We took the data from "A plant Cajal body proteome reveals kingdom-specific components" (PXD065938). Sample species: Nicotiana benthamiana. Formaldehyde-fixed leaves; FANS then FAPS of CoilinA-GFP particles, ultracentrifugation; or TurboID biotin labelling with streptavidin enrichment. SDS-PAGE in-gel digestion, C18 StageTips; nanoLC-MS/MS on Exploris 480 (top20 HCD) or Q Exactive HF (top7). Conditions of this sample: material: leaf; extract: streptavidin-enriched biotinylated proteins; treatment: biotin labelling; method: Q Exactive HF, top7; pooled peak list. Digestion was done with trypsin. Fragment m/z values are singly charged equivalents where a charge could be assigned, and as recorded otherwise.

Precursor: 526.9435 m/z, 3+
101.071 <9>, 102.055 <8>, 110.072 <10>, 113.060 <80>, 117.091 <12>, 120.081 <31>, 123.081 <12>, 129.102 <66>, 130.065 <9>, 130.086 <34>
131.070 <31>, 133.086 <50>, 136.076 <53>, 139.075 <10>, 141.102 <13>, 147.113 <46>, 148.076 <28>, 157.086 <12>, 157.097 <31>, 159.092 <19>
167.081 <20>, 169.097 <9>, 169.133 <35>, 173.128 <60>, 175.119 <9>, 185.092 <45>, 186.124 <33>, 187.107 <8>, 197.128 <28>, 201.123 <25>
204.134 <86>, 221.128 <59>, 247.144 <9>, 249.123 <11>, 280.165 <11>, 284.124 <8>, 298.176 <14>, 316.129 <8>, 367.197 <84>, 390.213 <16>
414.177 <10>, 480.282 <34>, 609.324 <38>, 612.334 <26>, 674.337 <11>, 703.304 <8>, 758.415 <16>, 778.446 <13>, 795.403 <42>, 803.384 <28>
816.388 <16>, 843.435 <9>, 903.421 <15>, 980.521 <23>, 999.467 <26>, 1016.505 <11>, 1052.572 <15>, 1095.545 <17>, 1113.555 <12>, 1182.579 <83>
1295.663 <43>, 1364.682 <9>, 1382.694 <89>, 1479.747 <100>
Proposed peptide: VPSLSDK(+57.02)WEIYGK (0.90)
Modifications: carbamidomethylation on K7
Elemental formula: C73H111N17O22
Error: -0.2 ppm
Explained intensity: 65%
Measured neutral mass: 1577.809 Da
Order taken from the database: none
Annotated peaks: y12 1479.75; y11 1382.69; y2 204.13; y3 367.20; y9 1182.58; y1-H2O 129.10; int. SL-CO 173.13; imm. Y 136.08; y1 147.11; int. PS 185.09; y10 1295.66; y6 795.40; y5 609.32; a2 169.13; y1-NH3 130.09; y4 480.28; y2-H2O 186.12; int. PS-CO 157.10; b2 197.13; int. SL 201.12; y7 980.52; int. PS-H2O 167.08; imm. W 159.09; y8 1095.55; int. PSL 298.18; int. PSL-H2O 280.17; y11-H2O 1364.68; int. WE 316.13; y2-NH3 187.11; imm. E 102.06